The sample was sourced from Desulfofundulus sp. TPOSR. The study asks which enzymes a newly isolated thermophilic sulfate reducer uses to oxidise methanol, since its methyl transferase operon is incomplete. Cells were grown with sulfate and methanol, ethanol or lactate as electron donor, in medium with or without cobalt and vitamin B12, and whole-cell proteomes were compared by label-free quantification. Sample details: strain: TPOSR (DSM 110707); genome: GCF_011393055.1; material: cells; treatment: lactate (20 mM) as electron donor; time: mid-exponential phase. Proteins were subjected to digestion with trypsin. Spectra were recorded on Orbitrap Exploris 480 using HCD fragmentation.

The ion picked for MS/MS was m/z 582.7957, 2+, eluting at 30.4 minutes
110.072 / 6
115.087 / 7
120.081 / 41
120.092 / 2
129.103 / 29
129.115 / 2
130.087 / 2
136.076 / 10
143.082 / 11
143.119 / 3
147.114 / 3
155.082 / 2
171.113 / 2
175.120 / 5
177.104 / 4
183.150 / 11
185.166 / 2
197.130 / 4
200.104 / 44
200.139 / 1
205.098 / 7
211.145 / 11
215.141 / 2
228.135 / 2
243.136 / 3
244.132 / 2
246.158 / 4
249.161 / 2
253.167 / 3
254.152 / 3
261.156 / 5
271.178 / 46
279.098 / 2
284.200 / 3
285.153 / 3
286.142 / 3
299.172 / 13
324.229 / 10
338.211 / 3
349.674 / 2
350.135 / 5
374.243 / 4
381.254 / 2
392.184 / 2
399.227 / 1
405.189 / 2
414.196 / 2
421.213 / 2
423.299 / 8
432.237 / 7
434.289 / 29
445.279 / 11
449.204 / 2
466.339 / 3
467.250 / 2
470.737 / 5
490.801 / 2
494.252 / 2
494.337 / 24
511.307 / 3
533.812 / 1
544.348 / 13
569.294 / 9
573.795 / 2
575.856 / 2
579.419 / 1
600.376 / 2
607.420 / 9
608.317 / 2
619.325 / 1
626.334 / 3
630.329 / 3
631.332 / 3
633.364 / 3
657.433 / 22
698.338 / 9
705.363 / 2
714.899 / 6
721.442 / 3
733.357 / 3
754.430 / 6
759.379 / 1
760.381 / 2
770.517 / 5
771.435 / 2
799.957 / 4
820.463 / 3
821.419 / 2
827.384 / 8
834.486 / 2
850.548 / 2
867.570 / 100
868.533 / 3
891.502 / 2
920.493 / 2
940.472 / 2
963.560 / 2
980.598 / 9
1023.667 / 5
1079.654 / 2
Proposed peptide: [-17.0265]-QILEEHWAR (high)
Modified residues: cyclisation to pyroglutamate on the N-terminus
Formula: C53H77N15O15
Calculated monoisotopic mass: 1163.5724 Da
Mass error: +3.9 ppm
Bonds covered: 7 of 8
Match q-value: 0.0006
Measured neutral mass: 1163.577 Da
Interpreted peaks: imm H = 110.072 | imm R = 129.115 | y1 = 175.120 | a2 = 197.130 | y2 = 246.158 | y4^2 = 285.153 | b3 = 338.211 | y5^2 = 349.674 | y6-H2O^2 = 405.189 | y6^2 = 414.196 | y3 = 432.237 | b4 = 467.250 | y7^2 = 470.737 | y4 = 569.294 | p-H2O^2 = 573.795 | y5 = 698.338 | a6 = 705.363 | b6 = 733.357 | y6 = 827.384 | y7 = 940.472
Likely interfering peptide: AAGVPIIVAINK, 2+, precursor 583.37. Ions: b2 = 143.082 | y1 = 147.114 | b3 = 200.104 | y2 = 261.156 | b4 = 299.172 | y3 = 374.243 | y4 = 445.279 | y5 = 544.348 | y6 = 657.433 | y7 = 770.517 | y8 = 867.570 | y10 = 1023.667